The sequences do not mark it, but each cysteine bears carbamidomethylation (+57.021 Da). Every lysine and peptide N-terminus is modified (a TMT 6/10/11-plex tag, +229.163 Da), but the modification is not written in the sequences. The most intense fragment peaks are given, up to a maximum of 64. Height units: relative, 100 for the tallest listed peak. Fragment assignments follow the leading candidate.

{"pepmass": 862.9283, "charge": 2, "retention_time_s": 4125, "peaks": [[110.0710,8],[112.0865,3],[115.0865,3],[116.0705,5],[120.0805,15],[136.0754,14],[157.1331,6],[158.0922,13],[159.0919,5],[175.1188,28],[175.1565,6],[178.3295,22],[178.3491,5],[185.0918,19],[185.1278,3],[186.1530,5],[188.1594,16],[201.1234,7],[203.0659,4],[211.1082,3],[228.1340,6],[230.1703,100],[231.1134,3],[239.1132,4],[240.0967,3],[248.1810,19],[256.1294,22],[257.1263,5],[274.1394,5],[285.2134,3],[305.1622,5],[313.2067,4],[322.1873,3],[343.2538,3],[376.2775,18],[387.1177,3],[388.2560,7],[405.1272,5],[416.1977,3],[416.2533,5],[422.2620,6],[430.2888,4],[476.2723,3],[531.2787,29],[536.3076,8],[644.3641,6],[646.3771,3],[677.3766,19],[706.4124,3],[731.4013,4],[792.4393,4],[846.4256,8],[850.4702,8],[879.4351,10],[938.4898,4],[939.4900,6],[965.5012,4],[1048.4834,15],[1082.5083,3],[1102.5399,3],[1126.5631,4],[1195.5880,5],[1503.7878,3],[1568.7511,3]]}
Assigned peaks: y1 +R at 175.1188; y2 +F at 322.1873; y5 +VQQ at 677.3766; y7 +SD at 879.4351; b1 +W at 416.2533; b2 +D at 531.2787; b3 +I at 644.3641; b4 +S at 731.4013; b5 +D at 846.4256; b7 +SD at 1048.4834; y1-17 at 158.0922; y2-17 at 305.1622; a1 at 388.2560; int(SDSD) at 405.1272; immonium R-17 at 112.0865; immonium F at 120.0805; immonium W at 159.0919; tag ion at 230.1703
Interpretation: WDISDSDVQQFR, very high
Modified residues: only the fixed ones
Error: +3.0 ppm
Intensity explained: 48%
Bond coverage: 8 of 11
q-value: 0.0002
From protein: Collagen alpha-1(XIV) chain (COL14A1, Q05707)
Protein positions: 755-766
Taxon: Homo sapiens

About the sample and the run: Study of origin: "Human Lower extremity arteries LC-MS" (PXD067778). Sample species: Homo sapiens. The study screens proteins in lower extremity arteries from patients with type 2 diabetes and from non-diabetic controls to find therapeutic targets for diabetic vascular complications. Three diabetic and three control artery samples, obtained at amputation, were labelled with a 6-plex TMT and measured together in repeated injections. Proteins were digested with trypsin. Setup: TripleTOF 5600, HCD.